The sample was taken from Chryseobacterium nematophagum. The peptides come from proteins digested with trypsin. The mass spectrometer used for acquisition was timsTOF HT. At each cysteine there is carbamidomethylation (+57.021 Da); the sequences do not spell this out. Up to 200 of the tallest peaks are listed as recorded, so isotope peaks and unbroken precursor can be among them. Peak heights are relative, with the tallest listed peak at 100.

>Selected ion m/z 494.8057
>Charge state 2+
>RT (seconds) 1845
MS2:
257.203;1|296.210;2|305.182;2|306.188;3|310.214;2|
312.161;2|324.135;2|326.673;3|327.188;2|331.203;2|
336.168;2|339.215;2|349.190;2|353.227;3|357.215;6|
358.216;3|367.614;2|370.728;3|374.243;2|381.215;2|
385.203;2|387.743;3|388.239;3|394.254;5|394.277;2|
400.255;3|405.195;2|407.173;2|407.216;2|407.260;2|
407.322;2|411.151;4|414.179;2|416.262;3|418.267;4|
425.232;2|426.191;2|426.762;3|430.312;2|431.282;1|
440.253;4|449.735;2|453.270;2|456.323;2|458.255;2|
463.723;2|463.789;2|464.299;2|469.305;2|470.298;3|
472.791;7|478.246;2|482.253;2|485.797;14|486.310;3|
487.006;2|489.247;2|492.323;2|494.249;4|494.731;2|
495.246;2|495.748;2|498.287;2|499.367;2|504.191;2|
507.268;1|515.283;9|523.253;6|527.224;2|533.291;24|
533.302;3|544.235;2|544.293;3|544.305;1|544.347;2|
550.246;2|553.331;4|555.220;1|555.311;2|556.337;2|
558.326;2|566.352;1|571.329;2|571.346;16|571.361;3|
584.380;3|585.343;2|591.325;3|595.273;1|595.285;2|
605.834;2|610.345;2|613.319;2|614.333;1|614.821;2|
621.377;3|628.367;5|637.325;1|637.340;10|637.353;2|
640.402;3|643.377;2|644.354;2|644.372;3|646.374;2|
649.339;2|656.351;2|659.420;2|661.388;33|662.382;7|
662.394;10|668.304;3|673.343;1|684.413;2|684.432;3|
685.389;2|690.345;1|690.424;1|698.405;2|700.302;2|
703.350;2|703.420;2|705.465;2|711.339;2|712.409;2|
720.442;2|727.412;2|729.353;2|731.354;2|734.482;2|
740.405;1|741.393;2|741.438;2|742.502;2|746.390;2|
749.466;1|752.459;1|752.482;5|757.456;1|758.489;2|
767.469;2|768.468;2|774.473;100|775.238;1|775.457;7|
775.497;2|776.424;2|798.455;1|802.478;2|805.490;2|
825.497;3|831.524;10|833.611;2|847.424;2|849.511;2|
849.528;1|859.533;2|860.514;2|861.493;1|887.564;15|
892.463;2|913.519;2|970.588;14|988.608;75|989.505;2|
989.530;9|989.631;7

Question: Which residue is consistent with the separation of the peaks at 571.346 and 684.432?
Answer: Gap 113.086: leucine or isoleucine (L/I), residue mass 113.084.

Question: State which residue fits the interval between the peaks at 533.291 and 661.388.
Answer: The peaks are 128.097 apart, matching lysine (K) with residue mass 128.095.

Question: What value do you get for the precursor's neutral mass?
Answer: It comes to 987.597 Da, via (m/z − 1.00728) × 2.

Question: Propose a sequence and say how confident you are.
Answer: TLLKDITGK
Est. probability: 99%
Lower-ranked matches: none close

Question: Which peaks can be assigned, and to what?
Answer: y3 = 305.182 | b3-H2O = 310.214 | y6++ = 331.203 | int. LKD = 357.215 | int. LKD 13C = 358.216 | y7++ = 387.743 | y4-H2O = 400.255 | y4 = 418.267 | b4 = 456.323 | int. LLKD = 470.298 | prec-H2O++ = 485.797 | y5-H2O = 515.283 | y5 = 533.291 | b5-H2O = 553.331 | b5 = 571.346 | y6-H2O = 643.377 | y6-NH3 = 644.354 | y6 = 661.388 | y6 13C = 662.394 | b6 = 684.432 | y7-NH3 = 757.456 | b7-H2O = 767.469 | y7 = 774.473 | y8 = 887.564 | prec = 988.608

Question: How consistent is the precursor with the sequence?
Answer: Theoretical m/z = 494.8055, thus error = +0.4 ppm.

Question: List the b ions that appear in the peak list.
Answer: b4, b5 and b6.

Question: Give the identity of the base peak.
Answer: The m/z 774.473 peak is y7, meaning the last 7 residues (LKDITGK), charge 1+.